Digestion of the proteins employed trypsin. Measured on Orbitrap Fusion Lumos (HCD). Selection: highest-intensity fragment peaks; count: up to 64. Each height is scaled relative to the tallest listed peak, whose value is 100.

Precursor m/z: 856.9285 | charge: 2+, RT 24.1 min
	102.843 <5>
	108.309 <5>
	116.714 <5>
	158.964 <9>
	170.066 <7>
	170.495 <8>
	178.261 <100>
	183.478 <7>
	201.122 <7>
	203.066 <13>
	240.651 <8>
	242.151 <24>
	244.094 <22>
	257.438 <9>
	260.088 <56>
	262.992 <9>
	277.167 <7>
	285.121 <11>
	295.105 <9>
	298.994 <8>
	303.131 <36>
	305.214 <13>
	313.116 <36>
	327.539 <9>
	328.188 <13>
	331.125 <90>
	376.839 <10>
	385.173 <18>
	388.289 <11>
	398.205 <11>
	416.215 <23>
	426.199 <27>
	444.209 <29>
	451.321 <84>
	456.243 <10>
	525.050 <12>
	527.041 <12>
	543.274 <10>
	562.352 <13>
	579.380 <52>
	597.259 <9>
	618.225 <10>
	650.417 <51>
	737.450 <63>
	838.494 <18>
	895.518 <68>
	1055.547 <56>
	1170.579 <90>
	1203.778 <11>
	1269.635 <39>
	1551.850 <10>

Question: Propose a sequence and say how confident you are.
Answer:
- SDGALVDC(cam)GTSAQK(tmtpro) (confidence 0.99)

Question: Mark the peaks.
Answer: b2 (203.066), int(GAL) (242.151), int(DGA) (244.094), b3 (260.088), a4 (303.131), tag ion (305.214), b4-H2O (313.116), int(LVD) (328.188), b4 (331.125), a5 (416.215), b5-H2O (426.199), b5 (444.209), y1 (451.321), b6 (543.274), y2-NH3 (562.352), y2 (579.380), y3 (650.417), y4 (737.450), y5 (838.494), y6 (895.518), y7 (1055.547), y8 (1170.579), y9 (1269.635)

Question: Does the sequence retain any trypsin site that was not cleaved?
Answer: Count: 0.